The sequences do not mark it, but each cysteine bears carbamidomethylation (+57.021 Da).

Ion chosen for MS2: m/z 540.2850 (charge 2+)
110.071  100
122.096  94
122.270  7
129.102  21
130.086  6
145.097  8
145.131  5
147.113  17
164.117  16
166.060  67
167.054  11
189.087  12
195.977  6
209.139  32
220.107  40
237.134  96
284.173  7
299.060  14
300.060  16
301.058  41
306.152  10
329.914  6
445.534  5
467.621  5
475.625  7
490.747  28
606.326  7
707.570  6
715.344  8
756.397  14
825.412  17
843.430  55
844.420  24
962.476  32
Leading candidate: VHSINTSGHK
Probability: 99%
Alternative assignments: -
Molecular formula: C45H74N16O15 | Theoretical neutral mass: 1078.5520 Da | Precursor mass error: +3.2 ppm | Intensity explained: 53% | Cleavages seen: 5 of 9 | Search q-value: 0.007 | Protein match: Glutamate decarboxylase (DASC09_044590, A0AAV5QQV8) | Residues: 309-318 | Residues whose order the peaks leave open: I4-G8
Peak annotations: y1 = 147.11, y2 = 284.17, y7 = 756.40, y8 = 843.43, y9^2 = 490.75, b2 = 237.13, y1-18 = 129.10, y1-17 = 130.09, y8-18 = 825.41, y9-18 = 962.48, b3-18 = 306.15, a2 = 209.14, int TS = 189.09, H immonium = 110.07

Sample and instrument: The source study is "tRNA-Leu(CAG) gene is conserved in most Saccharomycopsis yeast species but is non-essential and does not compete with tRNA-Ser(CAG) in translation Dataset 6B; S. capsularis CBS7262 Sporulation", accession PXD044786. The sample was obtained from Saccharomycopsis capsularis. The sample: strain: CBS7262; material: cells; treatment: sporulation conditions; medium: YM agar; time: 24 days at 25°C. The protease here was trypsin. The measurements were made on Q Exactive. Processing: isotope clusters collapsed and converted to charge 1; other peaks left as measured.